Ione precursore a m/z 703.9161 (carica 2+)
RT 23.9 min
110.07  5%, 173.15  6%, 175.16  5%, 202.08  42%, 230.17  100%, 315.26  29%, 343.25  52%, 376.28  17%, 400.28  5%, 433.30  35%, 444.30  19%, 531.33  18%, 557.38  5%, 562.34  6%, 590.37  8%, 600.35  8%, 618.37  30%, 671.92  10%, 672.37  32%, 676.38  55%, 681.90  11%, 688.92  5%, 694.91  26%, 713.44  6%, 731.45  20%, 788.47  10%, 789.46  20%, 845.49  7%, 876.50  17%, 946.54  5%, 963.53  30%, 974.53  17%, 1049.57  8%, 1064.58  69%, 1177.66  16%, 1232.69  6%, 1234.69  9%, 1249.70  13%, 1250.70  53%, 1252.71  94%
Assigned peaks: 376.28: y(1) | 433.30: y(2) | 562.34: y(3) | 676.38: y(5) | 789.46: y(6) | 876.50: y(7) | 963.53: y(8) | 1064.58: y(9) | 343.25: b(1) | 444.30: b(2) | 531.33: b(3) | 618.37: b(4) | 731.45: b(5) | 788.47: b(6) | 845.49: b(7) | 974.53: b(8) | 600.35: b(4)-H2O | 713.44: b(5)-H2O | 315.26: a(1) | 590.37: a(4) | 946.54: a(8) | 694.91: precursor-H2O²⁺ | 230.17: whole tag
Sequence: [+229.1629]-ITSSIGGEGK[+229.1629], probability 0.99
Modifications: a TMT 6/10/11-plex tag on the N-terminus and a TMT 6/10/11-plex tag on K10; Formula: C55[13C]8H109N13[15N]2O20; Monoisotopic mass: 1405.8182 Da; Error: -0.4 ppm; Intensity explained: 65%; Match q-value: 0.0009; Termini: one end was not made by the enzyme; Order taken from the database: none

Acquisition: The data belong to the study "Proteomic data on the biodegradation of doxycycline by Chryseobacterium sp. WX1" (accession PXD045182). The specimen is from Chryseobacterium sp. P567. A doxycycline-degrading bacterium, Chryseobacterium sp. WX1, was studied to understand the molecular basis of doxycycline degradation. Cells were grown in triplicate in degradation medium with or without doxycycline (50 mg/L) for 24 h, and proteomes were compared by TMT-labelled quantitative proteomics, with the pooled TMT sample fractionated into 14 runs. Conditions of this sample: strain: WX1; material: cells; time: 24 h; medium: doxycycline degradation medium. The enzyme used for digestion was trypsin. The measurements used Orbitrap Exploris 480 as the mass spectrometer and HCD for fragmentation.